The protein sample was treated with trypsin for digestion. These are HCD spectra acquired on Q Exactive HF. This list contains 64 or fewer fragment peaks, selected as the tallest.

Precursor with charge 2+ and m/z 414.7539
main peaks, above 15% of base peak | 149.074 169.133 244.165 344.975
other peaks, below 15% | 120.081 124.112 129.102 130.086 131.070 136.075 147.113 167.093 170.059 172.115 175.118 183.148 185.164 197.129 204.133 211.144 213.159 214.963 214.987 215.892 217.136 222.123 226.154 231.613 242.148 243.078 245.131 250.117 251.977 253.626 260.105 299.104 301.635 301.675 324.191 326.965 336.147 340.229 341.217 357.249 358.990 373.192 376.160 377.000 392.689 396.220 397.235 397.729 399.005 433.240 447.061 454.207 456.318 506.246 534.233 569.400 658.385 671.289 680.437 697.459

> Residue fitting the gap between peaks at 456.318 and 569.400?
It works out to 113.082, which fits leucine or isoleucine (L/I) (residue mass 113.084).

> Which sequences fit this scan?
MQLVLPK
Match confidence: near certain

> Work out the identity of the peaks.
147.113 y1, 244.165 y2, 357.249 y3, 456.318 y4, 569.400 y5, 697.459 y6, 260.105 b2, 373.192 b3, 129.102 y1-H2O, 130.086 y1-NH3, 226.154 y2-H2O, 680.437 y6-NH3, 243.078 b2-NH3, 341.217 int. QLV

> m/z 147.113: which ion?
The peak at m/z 147.113 is the ion y1, which here means the last residue (K), charge 1+.